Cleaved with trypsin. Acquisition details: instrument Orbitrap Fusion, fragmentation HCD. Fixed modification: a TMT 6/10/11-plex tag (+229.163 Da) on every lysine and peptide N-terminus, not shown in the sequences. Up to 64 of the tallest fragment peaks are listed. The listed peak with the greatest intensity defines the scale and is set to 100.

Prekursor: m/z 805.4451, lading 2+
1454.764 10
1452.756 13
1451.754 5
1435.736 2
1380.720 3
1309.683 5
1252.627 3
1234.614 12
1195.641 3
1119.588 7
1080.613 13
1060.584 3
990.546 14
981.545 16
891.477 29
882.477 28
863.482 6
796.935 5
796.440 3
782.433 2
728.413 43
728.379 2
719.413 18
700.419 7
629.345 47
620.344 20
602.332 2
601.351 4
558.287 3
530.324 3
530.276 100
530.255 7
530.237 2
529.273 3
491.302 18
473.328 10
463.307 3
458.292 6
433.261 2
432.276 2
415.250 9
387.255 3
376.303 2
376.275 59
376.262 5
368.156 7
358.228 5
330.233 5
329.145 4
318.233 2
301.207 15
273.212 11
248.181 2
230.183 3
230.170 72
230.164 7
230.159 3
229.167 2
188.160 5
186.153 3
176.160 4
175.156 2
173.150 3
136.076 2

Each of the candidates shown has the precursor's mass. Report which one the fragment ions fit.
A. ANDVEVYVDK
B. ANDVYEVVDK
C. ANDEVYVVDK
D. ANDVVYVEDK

Answer D: ANDVVYVEDK.

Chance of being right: 99%
Labelled peaks: b3 = 530.276; intact tag = 230.170; y1 = 376.275; b4 = 629.345; b5 = 728.413; b6 = 891.477; y5 = 882.477; y3 = 620.344; y2 = 491.302; y4 = 719.413; y6 = 981.545; b1 = 301.207; b7 = 990.546; y7 = 1080.613; b9 = 1234.614; a1 = 273.212; b2 = 415.250; a5 = 700.419; b8 = 1119.588; a6 = 863.482; p-NH3 2+ = 796.935; y9 = 1309.683; internal-NDV = 329.145; a4 = 601.351; y8 = 1195.641; a2 = 387.255; p-H2O 2+ = 796.440; y3-H2O = 602.332; Y immonium = 136.076